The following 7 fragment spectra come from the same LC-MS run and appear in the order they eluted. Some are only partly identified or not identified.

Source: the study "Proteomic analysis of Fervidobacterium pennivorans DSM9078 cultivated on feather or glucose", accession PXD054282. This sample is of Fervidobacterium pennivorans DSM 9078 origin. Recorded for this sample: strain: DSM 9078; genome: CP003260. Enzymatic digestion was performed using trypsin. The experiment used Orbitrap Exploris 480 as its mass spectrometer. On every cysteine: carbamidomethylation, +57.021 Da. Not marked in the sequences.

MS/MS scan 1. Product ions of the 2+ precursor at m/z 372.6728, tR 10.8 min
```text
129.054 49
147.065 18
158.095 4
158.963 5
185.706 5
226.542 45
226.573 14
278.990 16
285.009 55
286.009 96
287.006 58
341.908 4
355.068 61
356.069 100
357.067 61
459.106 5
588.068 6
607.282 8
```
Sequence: unidentified

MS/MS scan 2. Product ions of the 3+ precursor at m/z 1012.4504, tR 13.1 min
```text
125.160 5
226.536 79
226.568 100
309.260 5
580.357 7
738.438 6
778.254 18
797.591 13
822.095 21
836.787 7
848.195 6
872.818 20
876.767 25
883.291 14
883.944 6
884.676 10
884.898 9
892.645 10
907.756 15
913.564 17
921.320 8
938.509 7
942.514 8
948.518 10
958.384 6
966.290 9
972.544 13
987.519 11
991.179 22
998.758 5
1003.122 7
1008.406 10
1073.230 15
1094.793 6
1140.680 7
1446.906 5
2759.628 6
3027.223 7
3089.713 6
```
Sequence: none found

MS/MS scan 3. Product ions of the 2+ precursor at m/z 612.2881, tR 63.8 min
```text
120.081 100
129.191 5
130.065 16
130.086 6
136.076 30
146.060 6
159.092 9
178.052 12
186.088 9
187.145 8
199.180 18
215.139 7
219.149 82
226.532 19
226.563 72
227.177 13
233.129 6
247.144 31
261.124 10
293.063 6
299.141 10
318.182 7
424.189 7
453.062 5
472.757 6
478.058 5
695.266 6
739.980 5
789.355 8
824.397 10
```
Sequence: no confident match

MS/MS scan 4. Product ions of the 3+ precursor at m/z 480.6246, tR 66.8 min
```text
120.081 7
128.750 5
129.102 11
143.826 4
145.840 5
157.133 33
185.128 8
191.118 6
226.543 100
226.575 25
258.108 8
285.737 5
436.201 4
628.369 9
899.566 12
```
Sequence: ALADAVAQIKAQIK (60%) or other (40%)
Fragment annotation:
* 129.102 = y1-H2O
* 157.133 = a2
* 185.128 = b2
* 258.108 = int(ADA)
* 628.369 = y12²⁺
* 899.566 = y8

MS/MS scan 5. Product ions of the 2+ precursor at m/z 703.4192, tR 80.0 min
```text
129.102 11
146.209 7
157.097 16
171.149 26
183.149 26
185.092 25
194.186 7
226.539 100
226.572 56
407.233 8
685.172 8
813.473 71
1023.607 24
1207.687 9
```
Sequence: VVPSPIPLDIVEK (85%) or other (15%)
Fragment annotation:
* 129.102 = y1-H2O
* 171.149 = a2
* 407.233 = y7²⁺
* 813.473 = y7
* 1023.607 = y9
* 1207.687 = y11

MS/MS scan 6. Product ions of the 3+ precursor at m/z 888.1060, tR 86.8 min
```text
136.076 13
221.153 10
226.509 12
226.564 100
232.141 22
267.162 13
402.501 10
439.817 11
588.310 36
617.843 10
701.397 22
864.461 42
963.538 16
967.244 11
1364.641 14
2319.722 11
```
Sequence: TSIGYGTYSSPAIGADGTVYIGALDGR (60%) or other (40%)
Fragment annotation:
* 136.076 = immonium Y
* 232.141 = y2
* 588.310 = y6
* 701.397 = y7
* 864.461 = y8
* 963.538 = y9

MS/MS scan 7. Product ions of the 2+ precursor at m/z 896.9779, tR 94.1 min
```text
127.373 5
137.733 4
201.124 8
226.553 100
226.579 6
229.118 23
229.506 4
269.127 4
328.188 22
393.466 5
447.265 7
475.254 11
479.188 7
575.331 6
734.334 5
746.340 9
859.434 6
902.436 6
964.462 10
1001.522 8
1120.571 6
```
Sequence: no reliable match